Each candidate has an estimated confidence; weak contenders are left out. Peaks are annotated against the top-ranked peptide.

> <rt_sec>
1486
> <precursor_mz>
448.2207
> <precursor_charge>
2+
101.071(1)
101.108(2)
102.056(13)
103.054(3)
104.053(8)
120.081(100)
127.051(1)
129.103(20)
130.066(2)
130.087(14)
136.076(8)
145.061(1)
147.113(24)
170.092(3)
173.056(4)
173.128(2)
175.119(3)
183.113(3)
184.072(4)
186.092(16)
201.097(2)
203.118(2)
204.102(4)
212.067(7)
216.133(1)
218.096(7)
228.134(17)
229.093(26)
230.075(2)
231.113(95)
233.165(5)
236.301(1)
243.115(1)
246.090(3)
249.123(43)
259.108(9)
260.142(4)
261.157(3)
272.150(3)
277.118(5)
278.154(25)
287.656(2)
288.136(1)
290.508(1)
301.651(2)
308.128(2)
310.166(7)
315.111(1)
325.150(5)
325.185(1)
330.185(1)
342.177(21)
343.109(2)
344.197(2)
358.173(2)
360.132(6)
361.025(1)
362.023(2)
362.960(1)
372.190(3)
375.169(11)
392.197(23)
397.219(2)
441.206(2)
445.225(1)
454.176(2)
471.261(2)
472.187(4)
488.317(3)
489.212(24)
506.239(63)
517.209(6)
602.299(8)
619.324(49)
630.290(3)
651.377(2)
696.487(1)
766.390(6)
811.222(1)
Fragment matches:
y1 +K: 147.11
y2 +M: 278.15
y3 +N: 392.20
y4 +N: 506.24
y5 +L: 619.32
y5^2+: 310.17
y6 +F: 766.39
b2 +EF: 277.12
y1-H2O: 129.10
y1-NH3: 130.09
y2-H2O: 260.14
y3-NH3: 375.17
y4-NH3: 489.21
y5-NH3: 602.30
y5-NH3^2+: 301.65
b2-H2O: 259.11
b3-H2O: 372.19
a1: 102.06
a2: 249.12
internal NN-CO: 201.10
internal NM-CO: 218.10
internal LN: 228.13
internal NN: 229.09
internal FL-CO: 233.17
internal NM: 246.09
internal FL: 261.16
internal LNN: 342.18
internal NNM: 360.13
imm K: 101.11
imm M: 104.05
imm F: 120.08
Interpretation: EFLNNMK (0.99)
PTMs: none; Elemental formula: C39H62N10O12S; Error: -0.1 ppm; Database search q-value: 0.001; Neutral mass: 894.427 Da; Order not shown by the fragments: none

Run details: Digestion was done with trypsin. Precursors were fragmented using HCD; instrument: Q Exactive HF.